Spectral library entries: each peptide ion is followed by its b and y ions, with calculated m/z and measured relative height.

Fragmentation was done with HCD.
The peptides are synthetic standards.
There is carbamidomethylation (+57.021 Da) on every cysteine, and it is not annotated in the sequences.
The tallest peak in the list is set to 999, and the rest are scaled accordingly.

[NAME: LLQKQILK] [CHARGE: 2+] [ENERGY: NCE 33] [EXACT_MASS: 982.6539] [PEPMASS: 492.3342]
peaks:
147.11 | 609 "y1" / 227.18 | 240 "b2" / 260.20 | 260 "y2" / 355.23 | 120 "b3" / 362.74 | 30 "b6++"
373.28 | 100 "y3" / 379.25 | 100 "y6++" / 435.79 | 559 "y7++" / 483.33 | 180 "b4" / 501.34 | 200 "y4"
611.39 | 340 "b5" / 629.43 | 539 "y5" / 724.47 | 310 "b6" / 757.49 | 999 "y6" / 837.56 | 100 "b7"
870.58 | 290 "y7"

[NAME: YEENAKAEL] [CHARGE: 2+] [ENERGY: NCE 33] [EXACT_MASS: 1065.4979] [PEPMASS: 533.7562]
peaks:
132.10 | 350 "y1" / 261.14 | 20 "y2" / 293.11 | 999 "b2" / 332.18 | 20 "y3" / 403.69 | 10 "b7++"
422.16 | 120 "b3" / 460.28 | 470 "y4" / 531.31 | 310 "y5" / 536.20 | 30 "b4" / 607.24 | 100 "b5"
645.36 | 310 "y6" / 735.33 | 30 "b6" / 774.40 | 649 "y7" / 806.37 | 120 "b7" / 903.44 | 300 "y8"
935.41 | 130 "b8"

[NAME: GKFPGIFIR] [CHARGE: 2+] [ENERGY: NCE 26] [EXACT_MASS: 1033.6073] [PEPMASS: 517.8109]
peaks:
175.12 | 20 "y1" / 186.12 | 350 "b2" / 333.19 | 320 "b3" / 351.72 | 90 "y6++" / 425.25 | 160 "y7++"
435.27 | 20 "y3" / 605.38 | 60 "y5" / 702.43 | 999 "y6" / 849.50 | 350 "y7"

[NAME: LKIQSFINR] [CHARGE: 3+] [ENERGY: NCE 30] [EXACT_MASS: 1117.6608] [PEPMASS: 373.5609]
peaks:
175.12 | 320 "y1" / 201.63 | 20 "y3++" / 242.19 | 110 "b2" / 275.16 | 20 "y4++" / 285.68 | 10 "b5++"
289.16 | 569 "y2" / 355.27 | 30 "b3" / 402.25 | 999 "y3" / 503.30 | 110 "y8++" / 549.31 | 240 "y4"
570.36 | 30 "b5" / 636.35 | 240 "y5" / 717.43 | 20 "b6" / 764.40 | 170 "y6" / 877.49 | 60 "y7"